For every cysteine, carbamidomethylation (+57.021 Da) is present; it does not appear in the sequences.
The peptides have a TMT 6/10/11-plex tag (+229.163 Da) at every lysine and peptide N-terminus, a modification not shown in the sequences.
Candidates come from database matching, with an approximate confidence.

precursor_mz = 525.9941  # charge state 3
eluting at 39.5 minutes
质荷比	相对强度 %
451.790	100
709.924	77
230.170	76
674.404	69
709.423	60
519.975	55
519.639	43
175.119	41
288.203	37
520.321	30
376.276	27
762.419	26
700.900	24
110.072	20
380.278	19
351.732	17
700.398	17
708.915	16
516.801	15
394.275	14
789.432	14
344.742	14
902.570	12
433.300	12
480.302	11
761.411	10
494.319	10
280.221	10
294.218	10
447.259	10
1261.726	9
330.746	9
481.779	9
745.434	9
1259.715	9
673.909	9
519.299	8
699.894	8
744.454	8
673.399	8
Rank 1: KTVDGPSGK (confident, 99%)
Chemical formula: C61[13C]12H125N14[15N]3O20
Mass error: +0.3 ppm
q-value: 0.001
Measured neutral mass: 1574.960 Da
Specificity: one end was not made by the enzyme
Residues the ladder does not order: P6-S7
Matched peaks:
376.276,y1
433.300,y2
674.404,y5
789.432,y6
294.218,b1 2+
344.742,b2 2+
394.275,b3 2+
902.570,b4
451.790,b4 2+
480.302,b5 2+
230.170,whole tag

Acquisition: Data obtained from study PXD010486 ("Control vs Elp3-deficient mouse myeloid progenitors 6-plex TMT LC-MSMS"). Species of origin: Mus musculus. Sample details: material: bone marrow myeloid progenitor cells (Lineage- Sca1- Kit+); genotypes mixed: control (Elp3 floxed) and Elp3-deficient (Elp3 floxed vav-iCre), 3 each. Cleaved with trypsin. Recorded on Q Exactive.